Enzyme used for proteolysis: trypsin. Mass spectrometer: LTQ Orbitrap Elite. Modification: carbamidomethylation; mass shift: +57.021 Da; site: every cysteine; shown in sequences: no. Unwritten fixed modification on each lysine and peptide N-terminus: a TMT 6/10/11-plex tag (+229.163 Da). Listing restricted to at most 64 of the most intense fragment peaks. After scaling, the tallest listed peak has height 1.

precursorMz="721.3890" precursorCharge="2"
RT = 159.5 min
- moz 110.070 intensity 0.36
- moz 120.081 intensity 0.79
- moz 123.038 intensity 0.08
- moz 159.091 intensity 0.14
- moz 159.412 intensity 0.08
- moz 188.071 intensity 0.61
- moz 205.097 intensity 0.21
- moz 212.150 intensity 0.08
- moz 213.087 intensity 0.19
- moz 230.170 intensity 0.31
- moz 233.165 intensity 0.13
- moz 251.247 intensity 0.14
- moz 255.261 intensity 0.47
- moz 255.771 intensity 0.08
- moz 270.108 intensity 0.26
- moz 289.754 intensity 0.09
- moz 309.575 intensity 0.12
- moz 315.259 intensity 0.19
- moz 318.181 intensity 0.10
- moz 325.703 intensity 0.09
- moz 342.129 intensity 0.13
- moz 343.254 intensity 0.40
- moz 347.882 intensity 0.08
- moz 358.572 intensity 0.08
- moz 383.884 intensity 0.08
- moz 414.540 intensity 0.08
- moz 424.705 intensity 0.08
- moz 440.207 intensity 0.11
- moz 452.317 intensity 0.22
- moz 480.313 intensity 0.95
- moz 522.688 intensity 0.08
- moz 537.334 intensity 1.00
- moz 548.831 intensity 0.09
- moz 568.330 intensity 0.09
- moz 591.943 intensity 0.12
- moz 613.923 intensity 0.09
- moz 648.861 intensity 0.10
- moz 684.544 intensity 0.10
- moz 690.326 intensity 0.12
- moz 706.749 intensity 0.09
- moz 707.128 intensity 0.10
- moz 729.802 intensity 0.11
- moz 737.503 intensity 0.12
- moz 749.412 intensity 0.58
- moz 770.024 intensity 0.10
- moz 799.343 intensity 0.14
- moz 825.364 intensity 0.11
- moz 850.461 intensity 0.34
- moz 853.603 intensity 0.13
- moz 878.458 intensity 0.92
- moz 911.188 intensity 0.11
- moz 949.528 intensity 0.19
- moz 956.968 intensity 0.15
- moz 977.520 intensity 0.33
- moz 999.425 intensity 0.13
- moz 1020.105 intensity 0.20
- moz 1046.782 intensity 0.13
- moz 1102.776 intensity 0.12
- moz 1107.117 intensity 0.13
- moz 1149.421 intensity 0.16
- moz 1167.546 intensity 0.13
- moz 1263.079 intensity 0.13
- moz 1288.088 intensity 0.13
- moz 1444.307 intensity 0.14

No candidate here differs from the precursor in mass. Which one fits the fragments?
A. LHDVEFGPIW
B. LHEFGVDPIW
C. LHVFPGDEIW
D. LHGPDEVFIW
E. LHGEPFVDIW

D (LHGPDEVFIW). Tally of matched b and y ions: 4 for A, 4 for B, 4 for C, 8 for D and 5 for E.

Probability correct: 0.99
Peaks accounted for:
ion	m/z
b3	537.33
b2	480.31
b6	878.46
imm. F	120.08
b5	749.41
b1	343.25
imm. H	110.07
a6	850.46
b7	977.52
intact tag	230.17
internal GPD	270.11
a2	452.32
y1	205.10
a7	949.53
a1	315.26
internal PD	213.09
imm. W	159.09
internal PDE	342.13
y2	318.18